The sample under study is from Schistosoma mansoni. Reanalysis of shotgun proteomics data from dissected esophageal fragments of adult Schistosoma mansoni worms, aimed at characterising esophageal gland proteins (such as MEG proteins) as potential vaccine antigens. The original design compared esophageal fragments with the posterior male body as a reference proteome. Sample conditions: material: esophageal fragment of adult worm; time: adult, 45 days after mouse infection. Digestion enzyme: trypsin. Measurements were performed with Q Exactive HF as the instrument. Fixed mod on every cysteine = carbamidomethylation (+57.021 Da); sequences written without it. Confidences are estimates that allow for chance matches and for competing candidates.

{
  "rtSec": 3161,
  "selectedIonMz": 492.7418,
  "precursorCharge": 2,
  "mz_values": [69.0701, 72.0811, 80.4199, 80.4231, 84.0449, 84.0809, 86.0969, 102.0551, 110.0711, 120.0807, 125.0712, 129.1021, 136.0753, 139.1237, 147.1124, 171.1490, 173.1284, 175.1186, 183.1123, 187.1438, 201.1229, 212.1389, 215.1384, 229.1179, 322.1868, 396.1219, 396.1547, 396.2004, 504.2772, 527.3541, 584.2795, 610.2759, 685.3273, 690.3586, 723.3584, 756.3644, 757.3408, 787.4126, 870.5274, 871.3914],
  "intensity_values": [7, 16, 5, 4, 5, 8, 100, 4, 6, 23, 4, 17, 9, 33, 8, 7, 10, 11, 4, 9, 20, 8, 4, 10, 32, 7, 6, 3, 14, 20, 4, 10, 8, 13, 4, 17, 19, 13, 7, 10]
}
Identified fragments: [(175.1186, "y1 +R"), (322.1868, "y2 +F"), (584.2795, "y4 +FD"), (685.3273, "y5 +T"), (756.3644, "y6 +A"), (871.3914, "y7 +D"), (229.1179, "b2 +ID"), (201.1229, "a2"), (86.0969, "imm L/I"), (120.0807, "imm F")]
Match: IDATFDFR 99%
Molecular formula: C45H65N11O14; Error: -2.2 ppm; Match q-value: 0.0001; Neutral mass: 983.469 Da; Residues whose order the peaks leave open: F5-D6